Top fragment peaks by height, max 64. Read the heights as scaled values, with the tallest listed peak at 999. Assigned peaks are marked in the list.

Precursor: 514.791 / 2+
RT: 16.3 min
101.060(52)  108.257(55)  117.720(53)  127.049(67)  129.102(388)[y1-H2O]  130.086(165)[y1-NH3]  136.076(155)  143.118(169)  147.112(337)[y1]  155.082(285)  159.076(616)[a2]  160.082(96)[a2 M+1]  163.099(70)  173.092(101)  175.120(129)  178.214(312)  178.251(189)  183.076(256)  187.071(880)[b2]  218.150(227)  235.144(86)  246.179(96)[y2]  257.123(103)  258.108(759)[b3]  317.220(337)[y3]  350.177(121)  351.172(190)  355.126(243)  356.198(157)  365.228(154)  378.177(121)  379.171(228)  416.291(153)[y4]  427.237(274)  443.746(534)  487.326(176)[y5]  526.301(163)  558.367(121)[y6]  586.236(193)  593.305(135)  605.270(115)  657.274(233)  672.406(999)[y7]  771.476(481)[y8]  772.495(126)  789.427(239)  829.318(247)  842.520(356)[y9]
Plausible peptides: {"DAAVNAAVAVK": "99%"}
Modifications: none | Chemical formula: C44H77N13O15 | Calculated mass: 1027.5662 Da | Bond coverage: 9 of 10 | From protein: Uncharacterized protein (I4F81_004211, A0ACC3BUN5) | Residues: 194-204 | Neutral mass: 1027.567 Da | Order taken from the database: D1-A2

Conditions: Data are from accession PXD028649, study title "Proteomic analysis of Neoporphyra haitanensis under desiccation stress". The sample was taken from Pyropia haitanensis. Conditions of this sample: material: thalli; treatment: desiccation to 5% relative water content. Enzymatic digestion was performed using trypsin. Tandem mass spectra were obtained on Orbitrap Fusion Lumos by means of HCD fragmentation.